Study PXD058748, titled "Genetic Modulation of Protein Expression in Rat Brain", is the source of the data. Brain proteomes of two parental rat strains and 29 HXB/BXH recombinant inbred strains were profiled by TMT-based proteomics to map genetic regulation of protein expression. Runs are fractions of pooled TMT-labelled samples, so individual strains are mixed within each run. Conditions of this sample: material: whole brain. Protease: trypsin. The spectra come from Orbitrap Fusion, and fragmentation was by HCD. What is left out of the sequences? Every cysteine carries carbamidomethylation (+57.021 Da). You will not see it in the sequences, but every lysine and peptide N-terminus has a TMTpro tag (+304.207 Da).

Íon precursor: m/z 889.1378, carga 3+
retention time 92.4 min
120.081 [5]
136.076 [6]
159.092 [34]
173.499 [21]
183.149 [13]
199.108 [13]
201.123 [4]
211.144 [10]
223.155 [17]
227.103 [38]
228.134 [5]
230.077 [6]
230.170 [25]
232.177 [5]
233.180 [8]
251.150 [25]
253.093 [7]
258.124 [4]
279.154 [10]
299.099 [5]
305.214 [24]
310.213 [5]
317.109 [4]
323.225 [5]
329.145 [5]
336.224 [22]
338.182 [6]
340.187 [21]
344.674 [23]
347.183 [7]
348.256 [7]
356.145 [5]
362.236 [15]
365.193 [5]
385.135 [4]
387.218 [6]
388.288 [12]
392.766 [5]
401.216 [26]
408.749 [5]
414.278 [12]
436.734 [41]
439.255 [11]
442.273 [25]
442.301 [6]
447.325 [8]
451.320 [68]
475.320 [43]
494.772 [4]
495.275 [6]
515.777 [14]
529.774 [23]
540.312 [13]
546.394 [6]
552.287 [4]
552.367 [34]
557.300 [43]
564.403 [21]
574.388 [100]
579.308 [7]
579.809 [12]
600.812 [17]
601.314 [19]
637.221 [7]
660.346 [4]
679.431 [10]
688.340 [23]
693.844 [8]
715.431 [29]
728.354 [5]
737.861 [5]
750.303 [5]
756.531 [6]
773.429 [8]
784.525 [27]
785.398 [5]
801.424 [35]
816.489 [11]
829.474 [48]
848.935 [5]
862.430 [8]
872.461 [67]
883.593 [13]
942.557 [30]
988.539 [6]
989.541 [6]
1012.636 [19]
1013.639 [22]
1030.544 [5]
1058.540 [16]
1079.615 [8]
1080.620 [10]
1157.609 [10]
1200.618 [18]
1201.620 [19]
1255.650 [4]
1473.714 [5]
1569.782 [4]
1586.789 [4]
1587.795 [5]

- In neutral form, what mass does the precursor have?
  Result 2664.392 Da; calc: (m/z − 1.00728) × 3.

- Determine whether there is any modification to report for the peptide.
  No, none to report.

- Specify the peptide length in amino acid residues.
  Residues: 17.

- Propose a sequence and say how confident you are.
  HDMLAWVNDSLHLNYTK
Confidence: confident

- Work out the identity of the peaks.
  451.320 -> y1; 552.367 -> y2; 715.431 -> y3; 829.474 -> y4; 942.557 -> y5; 1079.615 -> y6; 540.312 -> y6^2; 989.541 -> y14^2; 442.273 -> b1; 557.300 -> b2; 279.154 -> b2^2; 688.340 -> b3; 344.674 -> b3^2; 801.424 -> b4; 401.216 -> b4^2; 872.461 -> b5; 436.734 -> b5^2; 1058.540 -> b6; 529.774 -> b6^2; 1157.609 -> b7; 579.308 -> b7^2; 693.844 -> b9^2; 1473.714 -> b10; 1586.789 -> b11; 862.430 -> b12^2; 728.354 -> b10-18^2; 1569.782 -> b11-17; 414.278 -> a1; 660.346 -> a3; 773.429 -> a4; 1030.544 -> a6; 201.123 -> int(SL); 223.155 -> int(LH-28); 228.134 -> int(LN); 230.077 -> int(ND); 251.150 -> int(LH); 258.124 -> int(AW); 299.099 -> int(NDS-18); 317.109 -> int(NDS); 329.145 -> int(VND); 338.182 -> int(SLH); 365.193 -> int(HLN); 136.076 -> immonium Y; 159.092 -> immonium W; 305.214 -> tag ion; 1080.620 -> y6 iso1; 1587.795 -> b11 iso1

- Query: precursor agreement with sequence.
  The error is -2.4 ppm relative to the theoretical m/z of 889.1399.

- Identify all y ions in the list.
  y1, y2, y3, y4, y5, y6 and y14.

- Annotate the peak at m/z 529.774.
  The ion observed at m/z 529.774 is b6^2. It represents the first 6 residues (HDMLAW), charge 2+.